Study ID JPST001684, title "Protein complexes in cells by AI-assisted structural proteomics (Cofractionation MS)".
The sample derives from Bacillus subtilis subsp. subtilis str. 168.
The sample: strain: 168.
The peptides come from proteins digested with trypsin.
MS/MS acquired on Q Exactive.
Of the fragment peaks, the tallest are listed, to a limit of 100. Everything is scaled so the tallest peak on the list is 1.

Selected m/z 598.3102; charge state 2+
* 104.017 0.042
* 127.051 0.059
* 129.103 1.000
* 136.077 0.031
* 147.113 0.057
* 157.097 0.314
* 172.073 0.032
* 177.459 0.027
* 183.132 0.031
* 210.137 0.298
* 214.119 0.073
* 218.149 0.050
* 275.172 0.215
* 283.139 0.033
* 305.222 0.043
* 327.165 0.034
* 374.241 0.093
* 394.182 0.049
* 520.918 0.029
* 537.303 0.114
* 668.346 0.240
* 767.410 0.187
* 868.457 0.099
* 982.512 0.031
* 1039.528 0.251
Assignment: GVGNTVMYVGAK
How sure: 99%
Next best: none
Monoisotopic mass: 1194.6067 Da; Precursor error: -0.7 ppm; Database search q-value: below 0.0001; From protein: Phosphoribosylformylglycinamidine synthase subunit PurL (purL, P12042); Protein positions: 206-217; Taxon: Bacillus subtilis; Measured neutral mass: 1194.606 Da; Order not fixed by the main ion series: G1-V2
Ion assignments:
a2	129.10
Imm-Y	136.08
y1	147.11
b2	157.10
internal GN	172.07
b3	214.12
y2	218.15
y3	275.17
y4	374.24
internal VMY	394.18
y5	537.30
y6	668.35
y7	767.41
y8	868.46
y9	982.51
y10	1039.53